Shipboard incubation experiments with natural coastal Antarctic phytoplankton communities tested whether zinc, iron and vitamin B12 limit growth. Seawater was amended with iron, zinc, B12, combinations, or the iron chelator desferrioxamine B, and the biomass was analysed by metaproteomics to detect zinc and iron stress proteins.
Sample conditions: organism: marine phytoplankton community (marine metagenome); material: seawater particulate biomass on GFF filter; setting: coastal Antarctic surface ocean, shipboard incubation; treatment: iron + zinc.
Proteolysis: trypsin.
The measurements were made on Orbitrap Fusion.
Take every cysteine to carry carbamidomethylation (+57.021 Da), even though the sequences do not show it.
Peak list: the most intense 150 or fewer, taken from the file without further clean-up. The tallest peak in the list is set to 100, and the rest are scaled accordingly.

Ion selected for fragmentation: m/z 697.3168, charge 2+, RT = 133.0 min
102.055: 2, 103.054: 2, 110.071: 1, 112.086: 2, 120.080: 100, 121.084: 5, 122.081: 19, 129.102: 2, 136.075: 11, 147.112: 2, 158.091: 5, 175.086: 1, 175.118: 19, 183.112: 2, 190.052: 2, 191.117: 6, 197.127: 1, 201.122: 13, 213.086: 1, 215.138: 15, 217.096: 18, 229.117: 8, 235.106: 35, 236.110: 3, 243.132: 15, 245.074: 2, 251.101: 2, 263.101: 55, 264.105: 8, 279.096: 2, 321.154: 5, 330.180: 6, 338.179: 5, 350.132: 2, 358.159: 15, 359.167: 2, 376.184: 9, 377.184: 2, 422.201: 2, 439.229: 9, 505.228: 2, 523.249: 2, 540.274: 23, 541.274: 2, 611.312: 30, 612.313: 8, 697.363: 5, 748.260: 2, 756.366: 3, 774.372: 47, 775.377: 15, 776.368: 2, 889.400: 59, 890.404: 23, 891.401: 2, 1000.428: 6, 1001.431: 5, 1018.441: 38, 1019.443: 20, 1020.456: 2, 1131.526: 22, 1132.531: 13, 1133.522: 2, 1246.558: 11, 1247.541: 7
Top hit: FDLEDYATTYR
Chance of being right: 0.99
Chemical formula: C63H88N14O22; Theoretical neutral mass: 1392.6198 Da; Precursor error: -0.5 ppm; Explained intensity: 89%; Cleavages seen: 10 of 10; Measured neutral mass: 1392.619 Da; Cleavage: one end was not made by the enzyme; Order taken from the database: none
Assigned peaks: 102.055 immonium E, 112.086 immonium R-NH3, 120.080 immonium F, 121.084 immonium F M+1, 136.075 immonium Y, 158.091 y1-NH3, 175.118 y1, 201.122 int(DL-CO), 215.138 int(LE-CO), 229.117 int(DL), 235.106 a2, 236.110 a2 M+1, 243.132 int(LE), 245.074 int(ED), 251.101 int(DY-CO), 263.101 b2, 264.105 b2 M+1, 279.096 int(DY), 321.154 y2-NH3, 338.179 y2, 350.132 int(DYA), 358.159 int(DLE), 376.184 b3, 377.184 b3 M+1, 422.201 y3-NH3, 439.229 y3, 505.228 b4, 523.249 y4-NH3, 540.274 y4, 541.274 y4 M+1, 611.312 y5, 612.313 y5 M+1, 756.366 y6-H2O, 774.372 y6, 775.377 y6 M+1, 889.400 y7, 890.404 y7 M+1, 891.401 y7 M+2, 1000.428 y8-H2O, 1001.431 y8-H2O M+1, 1018.441 y8, 1019.443 y8 M+1, 1020.456 y8 M+2, 1131.526 y9, 1132.531 y9 M+1, 1246.558 y10